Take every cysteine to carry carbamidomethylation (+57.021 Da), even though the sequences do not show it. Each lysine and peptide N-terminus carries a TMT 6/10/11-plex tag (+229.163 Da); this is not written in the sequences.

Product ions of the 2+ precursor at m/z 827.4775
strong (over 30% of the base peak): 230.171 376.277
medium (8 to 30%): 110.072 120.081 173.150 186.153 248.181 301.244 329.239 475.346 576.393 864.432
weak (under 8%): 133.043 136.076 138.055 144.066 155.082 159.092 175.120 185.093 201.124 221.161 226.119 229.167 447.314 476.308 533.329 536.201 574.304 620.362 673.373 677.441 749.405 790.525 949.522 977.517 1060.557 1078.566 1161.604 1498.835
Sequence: VFGSQ(deam)N(deam)LTTVK
Match confidence: 0.99
Monoisotopic mass: 1652.9391 Da
Mass error: +0.8 ppm
Share of listed intensity explained: 73%
Cleavages seen: 10 of 10
Protein: Hypoxia up-regulated protein 1 (Hyou1, Q9JKR6)
Protein positions: 510-520
Precursor neutral mass: 1652.940 Da
Order taken from the database: none
Fragment assignments:
cleaved tag: 230.171
y1: 376.277
b6: 864.432
b1: 329.239
a1: 301.244
y2: 475.346
immonium F: 120.081
y3: 576.393
b2: 476.308
b5: 749.405
y4: 677.441
b7: 977.517
y5: 790.525
b4: 620.362
b8: 1078.566
b3: 533.329
b9-H2O: 1161.604
internal TV: 201.124
b8-H2O: 1060.557
a7: 949.522

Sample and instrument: The sample analysed here came from Mus musculus. Experimental condition: strain: C57BL/6J; material: pancreatic islets.